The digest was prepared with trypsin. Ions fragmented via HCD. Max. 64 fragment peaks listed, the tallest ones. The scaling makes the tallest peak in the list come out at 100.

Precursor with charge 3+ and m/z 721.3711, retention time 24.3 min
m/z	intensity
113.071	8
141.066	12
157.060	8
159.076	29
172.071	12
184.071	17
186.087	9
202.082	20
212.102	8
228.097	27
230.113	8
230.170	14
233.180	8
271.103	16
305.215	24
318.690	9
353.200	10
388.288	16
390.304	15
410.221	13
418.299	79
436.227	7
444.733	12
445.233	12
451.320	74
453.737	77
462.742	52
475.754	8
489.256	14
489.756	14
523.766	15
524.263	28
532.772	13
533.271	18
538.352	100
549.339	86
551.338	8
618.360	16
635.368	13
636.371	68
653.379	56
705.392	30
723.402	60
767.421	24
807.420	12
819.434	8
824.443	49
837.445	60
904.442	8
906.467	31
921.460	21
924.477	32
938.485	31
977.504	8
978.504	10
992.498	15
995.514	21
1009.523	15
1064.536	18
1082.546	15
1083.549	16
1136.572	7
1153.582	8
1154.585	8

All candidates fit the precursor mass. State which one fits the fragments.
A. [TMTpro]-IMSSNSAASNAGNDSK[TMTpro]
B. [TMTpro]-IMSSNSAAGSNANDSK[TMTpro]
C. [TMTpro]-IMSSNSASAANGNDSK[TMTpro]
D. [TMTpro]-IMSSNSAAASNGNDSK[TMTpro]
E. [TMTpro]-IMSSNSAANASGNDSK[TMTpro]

Answer: C ([TMTpro]-IMSSNSASAANGNDSK[TMTpro]). Totals of matched b and y ions: 14 for A, 11 for B, 16 for C, 13 for D and 12 for E.

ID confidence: 99%
Peak assignments:
  451.320 y1
  538.352 y2
  653.379 y3
  767.421 y4
  824.443 y5
  938.485 y6
  1009.523 y7
  418.299 b1
  549.339 b2
  636.371 b3
  723.402 b4
  837.445 b5
  924.477 b6
  995.514 b7
  1082.546 b8
  1153.582 b9
  635.368 y3-H2O
  807.420 y5-NH3
  921.460 y6-NH3
  992.498 y7-NH3
  618.360 b3-H2O
  705.392 b4-H2O
  819.434 b5-H2O
  906.467 b6-H2O
  977.504 b7-H2O
  1064.536 b8-H2O
  390.304 a1
  141.066 int(SA-H2O)
  159.076 int(SA)
  172.071 int(NG)
  184.071 int(SN-H2O)
  186.087 int(AN)
  202.082 int(SN)
  212.102 int(ASA-H2O)
  230.113 int(ASA)
  305.215 cleaved tag
  978.504 b7-H2O isotope
  1083.549 b8 isotope
  1154.585 b9 isotope